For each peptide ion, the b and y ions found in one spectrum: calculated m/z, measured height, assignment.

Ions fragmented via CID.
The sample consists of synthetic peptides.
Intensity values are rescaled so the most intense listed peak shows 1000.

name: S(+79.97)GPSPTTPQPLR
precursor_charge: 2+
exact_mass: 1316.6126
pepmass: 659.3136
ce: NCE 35
MZ: [385.256,409.112,455.261,513.314,547.304,607.212,610.367,711.415,909.515,933.371,996.547]
h: [60,20,10,10,20,10,1000,40,90,10,50]
label: ["y3","b4","y8^2","y4","y10^2","b6","y5","y6","y8","b9","y9"]

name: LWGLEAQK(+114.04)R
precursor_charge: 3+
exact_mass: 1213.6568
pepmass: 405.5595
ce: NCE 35
MZ: [175.119,273.161,300.171,308.680,357.192,373.201,417.257,429.743,458.254,470.276,545.315,551.294,599.319,616.353,670.356,745.395]
h: [20,30,270,80,20,50,70,60,1000,20,40,300,50,40,10,20]
label: ["y1","y3^2","b2","y4^2","b3","y5^2","y2","y6^2","y7^2","b4","y3","y8^2","b5","y4","b6","y5"]

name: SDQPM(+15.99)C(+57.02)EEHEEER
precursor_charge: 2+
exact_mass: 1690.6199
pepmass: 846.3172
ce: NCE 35
MZ: [304.162,331.125,433.204,562.247,632.732,681.258,699.306,735.244,745.288,802.801,828.348,957.391,1117.422,1130.388,1259.430,1264.457,1361.510,1388.473,1517.516]
h: [90,45,164,164,104,1000,328,104,343,15,328,90,179,149,90,30,284,149,30]
label: ["y2","b3","y3","y4","y9^2","y10^2","y5","b6","y11^2","y12^2","y6","y7","y8","b9","b10","y9","y10","b11","b12"]

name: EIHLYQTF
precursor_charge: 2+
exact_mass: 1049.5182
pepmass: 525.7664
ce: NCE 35
MZ: [166.086,243.134,267.134,380.193,392.703,395.193,443.227,461.245,493.277,558.256,656.340,671.340,784.399,808.399,885.446]
h: [620,20,840,90,30,180,760,30,150,60,230,80,980,40,1000]
label: ["y1","b2","y2","b3","b6^2","y3","b7^2","y7^2","b4","y4","b5","y5","b6","y6","b7"]

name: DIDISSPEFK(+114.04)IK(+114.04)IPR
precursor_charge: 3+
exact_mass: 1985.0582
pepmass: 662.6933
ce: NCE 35
MZ: [229.118,272.172,344.145,385.256,457.229,491.811,544.261,565.346,623.801,627.394,631.293,678.393,721.909,740.478,765.425,801.412,821.967,857.389,879.481,1258.727]
h: [80,60,190,40,70,20,60,40,30,60,20,140,180,30,1000,10,150,20,880,20]
label: ["b2","y2","b3","y3","b4","y6^2","b5","y7^2","b10^2","y4","b6","y9^2","y10^2","y5","y11^2","b12^2","y12^2","b8","y13^2","y8"]

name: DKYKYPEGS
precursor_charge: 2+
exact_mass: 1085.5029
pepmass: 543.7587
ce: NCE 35
MZ: [163.071,244.129,292.114,389.167,398.205,407.193,422.198,462.727,486.245,491.237,535.287,552.230,680.325,698.351,795.404,843.388,924.446,981.468]
h: [10,140,60,390,20,210,20,290,540,200,780,250,550,180,30,1000,80,20]
label: ["y2","b2","y3","y4","b6^2","b3","y7^2","b7^2","y8^2","b8^2","b4","y5","y6","b5","b6","y7","b7","b8"]

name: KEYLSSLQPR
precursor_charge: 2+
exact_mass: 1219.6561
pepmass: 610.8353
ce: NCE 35
MZ: [175.119,258.145,272.172,311.166,354.682,400.230,400.735,411.224,421.208,475.253,482.267,513.314,523.779,534.292,546.788,600.346,621.324,687.378,708.356,800.462,821.440,949.499,963.526,1046.552,1092.568]
h: [20,90,200,10,80,120,30,10,120,20,60,200,30,320,90,220,20,1000,20,400,80,140,840,20,580]
label: ["y1","b2","y2","b5^2","b6^2","y3","y7^2","b7^2","b3","b8^2","y8^2","y4","b9^2","b4","y9^2","y5","b5","y6","b6","y7","b7","b8","y8","b9","y9"]

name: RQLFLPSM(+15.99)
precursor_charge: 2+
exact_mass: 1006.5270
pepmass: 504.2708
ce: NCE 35
MZ: [166.053,253.085,350.138,398.251,463.222,545.319,610.291,658.404,755.456,842.488]
h: [30,30,900,30,150,160,30,1000,10,50]
label: ["y1","y2","y3","b3","y4","b4","y5","b5","b6","b7"]

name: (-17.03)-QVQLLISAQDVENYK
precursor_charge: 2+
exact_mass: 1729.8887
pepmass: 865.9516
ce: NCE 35
MZ: [310.176,339.166,424.219,452.250,553.262,565.334,652.330,678.419,696.872,760.901,765.451,767.357,810.436,836.488,895.416,964.546,966.453,1053.485,1079.573,1166.569,1178.642,1279.653,1307.684,1421.727,1584.790]
h: [70,200,170,350,200,700,70,520,10,40,140,210,10,60,240,10,230,1000,60,310,200,60,80,30,110]
label: ["y2","b3","y3","b4","y4","b5","y5","b6","y12^2","y13^2","b7","y6","y14^2","b8","y7","b9","y8","y9","b10","y10","b11","y11","b12","b13","b14"]

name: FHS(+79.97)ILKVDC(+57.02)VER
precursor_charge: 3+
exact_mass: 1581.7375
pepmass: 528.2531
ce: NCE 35
MZ: [175.119,226.570,282.134,285.135,304.162,339.654,389.182,403.230,452.133,453.236,509.771,510.749,563.261,565.217,566.313,590.765,640.299,649.812,678.288,704.820,718.342,777.356,806.396,905.451]
h: [152,22,43,891,87,22,130,217,109,718,913,609,565,65,304,65,43,891,1000,87,87,565,87,65]
label: ["y1","b3^2","y4^2","b2","y2","b5^2","y6^2","y3","b3","b7^2","y8^2","b8^2","y4","b4","y9^2","b9^2","b10^2","y10^2","y5","b11^2","y11^2","y6","b6","y7"]

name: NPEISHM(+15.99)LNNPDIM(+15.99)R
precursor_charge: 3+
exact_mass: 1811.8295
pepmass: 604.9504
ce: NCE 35
MZ: [212.103,322.154,324.163,341.146,381.184,413.182,435.238,438.206,454.230,469.724,494.748,526.745,541.262,550.265,568.265,583.767,632.293,636.795,647.318,678.321,680.311,689.806,736.853,746.348,761.361,801.374,819.866,825.356,849.901,875.404,938.440,988.488,1052.483,1166.526]
h: [46,34,448,57,103,92,103,46,57,126,11,310,34,92,69,782,23,57,1000,23,264,46,310,11,276,172,23,34,69,126,92,11,69,92]
label: ["b2","y2","y5^2","b3","y6^2","b7^2","y3","y7^2","b4","b8^2","y8^2","b9^2","b5","y4","y9^2","b10^2","b11^2","y10^2","y5","b6","y11^2","b12^2","y12^2","b13^2","y6","y13^2","b14^2","b7","y14^2","y7","b8","y8","b9","b10"]

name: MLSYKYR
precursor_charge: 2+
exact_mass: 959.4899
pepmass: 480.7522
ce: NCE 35
MZ: [175.119,245.132,315.174,332.164,338.182,358.690,393.696,415.232,466.277,623.322,629.341,716.373,786.385,829.457]
h: [167,100,33,100,167,633,100,267,667,33,267,1000,100,100]
label: ["y1","b2","y4^2","b3","y2","y5^2","b6^2","y6^2","y3","b5","y4","y5","b6","y6"]

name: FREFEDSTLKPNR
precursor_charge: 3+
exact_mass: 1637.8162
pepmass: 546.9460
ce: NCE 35
MZ: [175.119,257.658,289.162,304.177,314.200,355.169,364.724,386.215,408.240,412.682,433.219,456.198,465.754,506.722,514.310,580.288,603.809,627.394,668.331,675.838,709.330,728.441,732.859,746.381,815.473,824.357,911.389,930.500,1012.437,1125.521]
h: [50,60,20,40,40,20,70,1000,770,30,40,30,230,40,460,30,40,240,90,20,320,50,20,10,20,670,60,10,120,230]
label: ["y1","y4^2","y2","b2","y5^2","b5^2","y6^2","y3","y7^2","b6^2","b3","b7^2","y8^2","b8^2","y4","b4","y10^2","y5","y11^2","b11^2","b5","y6","b12^2","y12^2","y7","b6","b7","y8","b8","b9"]